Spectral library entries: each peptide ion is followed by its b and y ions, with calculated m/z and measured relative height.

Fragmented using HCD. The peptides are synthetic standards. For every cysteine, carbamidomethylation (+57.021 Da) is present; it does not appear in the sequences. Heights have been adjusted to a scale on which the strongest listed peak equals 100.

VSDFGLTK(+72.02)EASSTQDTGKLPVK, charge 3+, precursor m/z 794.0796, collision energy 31
147.113 31 <y1+>
187.108 48 <b2+>
246.181 8 <y2+>
302.135 73 <b3+>
343.234 100 <y3+>
371.745 3 <y7++>
449.203 9 <b4+>
456.318 30 <y4+>
493.287 3 <y9++>
506.225 5 <b5+>
525.261 1 <b9++>
584.413 1 <y5+>
587.327 11 <y11++>
619.309 13 <b6+>
630.843 11 <y12++>
641.434 8 <y6+>
647.812 2 <b12++>
666.362 14 <y13++>
730.883 23 <y14++>
742.482 12 <y7+>
762.365 5 <b14++>
830.941 23 <y15++>
857.509 17 <y8+>
881.465 65 <y16++>
920.472 7 <b8+>
938.007 25 <y17++>
966.518 76 <y18++>
985.568 7 <y9+>
1019.502 3 <b19++>
1040.052 25 <y19++>
1049.515 1 <b9+>
1086.615 13 <y10+>
1097.566 25 <y20++>
1117.563 1 <b21++>
1141.082 28 <y21++>
1173.647 18 <y11+>
1207.584 5 <b11+>
1260.679 41 <y12+>
1331.717 33 <y13+>
1460.759 16 <y14+>
1660.875 1 <y15+>
1761.923 5 <y16+>

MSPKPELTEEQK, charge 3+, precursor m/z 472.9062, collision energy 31
147.113 38 <y1+>
219.080 34 <b2+>
275.171 8 <y2+>
317.656 4 <y5++>
392.207 5 <b7++>
404.214 14 <y3+>
442.731 5 <b8++>
444.228 5 <b4+>
487.245 22 <y8++>
533.257 15 <y4+>
551.293 17 <y9++>
599.819 25 <y10++>
634.304 21 <y5+>
643.335 62 <y11++>
670.323 3 <b6+>
747.388 12 <y6+>
876.431 3 <y7+>
973.484 100 <y8+>
1013.497 1 <b9+>
1101.579 4 <y9+>

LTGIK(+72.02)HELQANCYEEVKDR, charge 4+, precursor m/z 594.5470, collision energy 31
175.119 83 <y1+>
215.139 82 <b2+>
259.158 5 <y4++>
272.160 13 <b3+>
290.146 21 <y2+>
323.680 5 <y5++>
361.713 7 <b6++>
388.201 100 <y6++>
426.235 11 <b7++>
426.566 7 <b11+++>
469.733 9 <y7++>
471.214 2 <y11+++>
482.777 8 <b8++>
517.309 33 <y4+>
534.264 6 <b13+++>
546.806 4 <b9++>
551.923 4 <y13+++>
582.325 3 <b10++>
642.288 1 <y10++>
646.352 41 <y5+>
721.016 8 <y17+++>
734.356 27 <b18+++>
775.394 67 <y6+>
827.380 2 <y13++>
851.462 13 <b7+>
895.910 4 <y14++>
938.458 38 <y7+>
1092.605 1 <b9+>
1098.488 1 <y8+>
1163.642 1 <b10+>

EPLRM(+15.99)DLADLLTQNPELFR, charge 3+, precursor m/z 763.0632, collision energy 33
175.119 17 <y1+>
218.139 1 <y3++>
227.103 6 <b2+>
322.187 10 <y2+>
331.187 11 <y5++>
340.187 5 <b3+>
388.208 1 <y6++>
435.271 14 <y3+>
436.221 2 <b7++>
471.739 3 <b8++>
496.288 2 <b4+>
502.762 1 <y8++>
529.253 17 <b9++>
564.314 7 <y4+>
585.795 13 <b10++>
642.337 1 <b11++>
661.367 94 <y5+>
692.861 4 <b12++>
775.410 62 <y6+>
871.434 4 <b7+>
903.468 47 <y7+>
942.471 8 <b8+>
1004.516 100 <y8+>
1057.498 63 <b9+>
1117.600 27 <y9+>
1170.582 34 <b10+>
1230.684 4 <y10+>
1283.666 10 <b11+>
1345.711 5 <y11+>
1384.714 3 <b12+>
1416.748 2 <y12+>

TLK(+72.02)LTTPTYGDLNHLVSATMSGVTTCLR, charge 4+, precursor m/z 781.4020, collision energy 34
175.119 27 <y1+>
215.139 19 <b2+>
288.203 13 <y2+>
403.713 5 <y7++>
415.255 100 <b3+>
528.339 27 <b4+>
549.281 3 <y4+>
629.387 7 <b5+>
632.327 7 <b11++>
650.329 2 <y5+>
730.435 13 <b6+>
749.397 2 <y6+>
806.419 53 <y7+>
816.913 2 <y15++>
893.451 3 <y8+>
903.451 3 <y25+++>
920.496 5 <b16++>
1196.576 2 <y11+>
1298.131 7 <y24++>
1382.677 4 <y13+>

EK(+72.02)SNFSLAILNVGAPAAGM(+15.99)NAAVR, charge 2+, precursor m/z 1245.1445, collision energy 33
175.119 52 <y1+>
330.166 30 <b2+>
345.224 12 <y3+>
416.262 11 <y4+>
417.198 19 <b3+>
678.309 12 <b5+>
734.361 10 <y7+>
878.425 9 <b7+>
949.463 19 <b8+>
973.488 100 <y10+>
1044.526 26 <y11+>
1101.547 93 <y12+>
1200.615 28 <y13+>
1314.658 50 <y14+>
1427.742 57 <y15+>
1540.826 55 <y16+>
1611.864 23 <y17+>
1724.948 8 <y18+>
1811.980 20 <y19+>

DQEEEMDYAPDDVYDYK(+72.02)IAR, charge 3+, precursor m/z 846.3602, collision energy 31
175.119 53 <y1+>
244.093 23 <b2+>
246.156 13 <y2+>
280.182 6 <y4++>
359.240 15 <y3+>
361.713 7 <y5++>
373.135 13 <b3+>
419.227 7 <y6++>
500.759 4 <y7++>
502.178 13 <b4+>
559.356 13 <y4+>
631.221 18 <b5+>
713.846 15 <y11++>
722.420 41 <y5+>
749.365 17 <y12++>
762.261 13 <b6+>
837.446 45 <y6+>
877.288 8 <b7+>
1000.510 100 <y7+>
1040.351 7 <b8+>
1099.578 14 <y8+>
1111.388 5 <b9+>
1214.605 9 <y9+>
1329.632 4 <y10+>
1426.685 38 <y11+>